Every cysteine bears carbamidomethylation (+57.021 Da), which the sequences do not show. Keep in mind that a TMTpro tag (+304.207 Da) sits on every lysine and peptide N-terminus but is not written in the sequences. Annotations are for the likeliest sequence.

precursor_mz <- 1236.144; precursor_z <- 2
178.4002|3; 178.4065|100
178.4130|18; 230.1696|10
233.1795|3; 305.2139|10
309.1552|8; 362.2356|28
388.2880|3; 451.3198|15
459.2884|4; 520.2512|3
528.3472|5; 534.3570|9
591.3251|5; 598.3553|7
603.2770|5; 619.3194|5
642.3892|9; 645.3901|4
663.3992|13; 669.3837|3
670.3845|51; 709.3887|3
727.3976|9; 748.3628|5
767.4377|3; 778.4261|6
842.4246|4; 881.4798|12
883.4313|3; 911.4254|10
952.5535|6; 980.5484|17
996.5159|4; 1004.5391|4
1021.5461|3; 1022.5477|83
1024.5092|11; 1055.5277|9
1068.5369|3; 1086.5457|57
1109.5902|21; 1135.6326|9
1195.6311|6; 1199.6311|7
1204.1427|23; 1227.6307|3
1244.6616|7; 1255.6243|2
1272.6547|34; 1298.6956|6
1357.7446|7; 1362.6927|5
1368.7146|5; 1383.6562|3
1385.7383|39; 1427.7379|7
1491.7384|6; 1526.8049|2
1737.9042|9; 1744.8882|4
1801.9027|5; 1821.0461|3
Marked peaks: y1 +K 451.3198 | y2 +M(+15.99) 598.3553 | y3 +E 727.3976 | y4 +D 842.4246 | y6 +PF 1086.5457 | y7 +I 1199.6311 | y8 +Y 1362.6927 | y9 +E 1491.7384 | y12 +PNV 1801.9027 | y15++ +PPN 1055.5277 | b1 +G 362.2356 | b2 +P 459.2884 | b4 +PN 670.3845 | b5 +P 767.4377 | b6 +N 881.4798 | b7 +V 980.5484 | b8 +E 1109.5902 | b9 +Y 1272.6547 | b10 +I 1385.7383 | b13 +PFD 1744.8882 | y2-CH4SO 534.3570 | y3-CH4SO 663.3992 | y3-H2O 709.3887 | y4-CH4SO 778.4261 | y6-CH4SO 1022.5477 | y6-H2O 1068.5369 | y7-CH4SO 1135.6326 | y8-CH4SO 1298.6956 | y9-CH4SO 1427.7379 | y10-CH4SO 1526.8049 | y12-CH4SO 1737.9042 | b9-NH3 1255.6243 | b10-NH3 1368.7146 | a3 528.3472 | a4 642.3892 | a7 952.5535 | a9 1244.6616 | a10 1357.7446 | precursor-CH4SO++ 1204.1427 | precursor-NH3++ 1227.6307 | internal PPN 309.1552 | internal PPNPN 520.2512 | internal PNVEY 603.2770 | internal PPNPNV 619.3194 | intact tag 305.2139
Candidate: GPPNPNVEYIPFDEM(+15.99)K
How sure: secure
Matched intensity: 75%
Bonds covered: 13 of 15
Source protein: Serine/threonine-protein phosphatase 4 regulatory subunit 2 (PPP4R2, Q9NY27)
Position in protein: 69-84
Species: Homo sapiens
Precursor neutral mass: 2470.273 Da
Order not shown by the fragments: P3-N4, P11-F12

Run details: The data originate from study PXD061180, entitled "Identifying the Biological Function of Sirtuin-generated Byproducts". The sample originates from Homo sapiens. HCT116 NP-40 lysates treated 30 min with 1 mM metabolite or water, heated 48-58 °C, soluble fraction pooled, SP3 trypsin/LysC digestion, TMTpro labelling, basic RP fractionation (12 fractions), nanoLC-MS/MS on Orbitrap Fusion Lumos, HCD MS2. The sample: strain: HCT116; material: cell lysate; extract: soluble fraction after 48-58 °C heat gradient; multiplexed treatments: water control, O-acetyl-ADP-ribose, ADP-ribose, nicotinamide, NAD, AMP (1 mM each). The peptides come from proteins digested with trypsin. The instrument was Orbitrap Fusion Lumos, and the fragmentation method was HCD.